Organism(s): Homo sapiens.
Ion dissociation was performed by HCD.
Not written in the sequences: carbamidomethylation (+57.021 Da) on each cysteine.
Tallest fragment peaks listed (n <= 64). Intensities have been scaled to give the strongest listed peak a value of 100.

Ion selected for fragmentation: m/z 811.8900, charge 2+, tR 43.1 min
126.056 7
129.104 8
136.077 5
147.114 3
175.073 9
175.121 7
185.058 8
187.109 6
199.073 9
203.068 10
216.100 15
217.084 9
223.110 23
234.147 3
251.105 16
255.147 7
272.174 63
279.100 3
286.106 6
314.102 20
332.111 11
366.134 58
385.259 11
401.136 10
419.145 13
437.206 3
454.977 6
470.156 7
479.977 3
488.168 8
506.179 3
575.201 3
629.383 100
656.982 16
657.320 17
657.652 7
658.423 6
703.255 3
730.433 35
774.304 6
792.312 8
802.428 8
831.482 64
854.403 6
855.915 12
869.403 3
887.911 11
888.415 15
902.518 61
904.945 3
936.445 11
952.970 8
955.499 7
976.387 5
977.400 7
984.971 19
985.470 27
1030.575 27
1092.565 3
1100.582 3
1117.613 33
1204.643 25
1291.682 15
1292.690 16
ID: N(+0.98)SESSSQATTPFLPR
ID confidence: 99%
PTMs: deamidation on N1
Monoisotopic mass: 1621.7584 Da
Precursor error: +4.4 ppm
Bond coverage: 12 of 14
Protein: Butyrophilin-like protein 8 (BTNL8, Q6UX41)
Protein's organism: Homo sapiens
Precursor neutral mass: 1621.765 Da
Order not fixed by the main ion series: N1-S2, P11-F12
Peak labels:
175.073,a(2)
175.121,y(1)
185.058,b(2)-H2O
199.073,int. SE-H2O
203.068,b(2)
216.100,int. SQ
217.084,int. SE
255.147,y(2)-NH3
272.174,y(2)
314.102,b(3)-H2O
332.111,b(3)
385.259,y(3)
401.136,b(4)-H2O
419.145,b(4)
488.168,b(5)-H2O
506.179,b(5)
575.201,b(6)-H2O
629.383,y(5)
703.255,b(7)-H2O
730.433,y(6)
774.304,b(8)-H2O
792.312,b(8)
831.482,y(7)
902.518,y(8)
976.387,b(10)-H2O
1030.575,y(9)
1100.582,y(10)-NH3
1117.613,y(10)
1204.643,y(11)
1291.682,y(12)
1292.690,y(12) M+1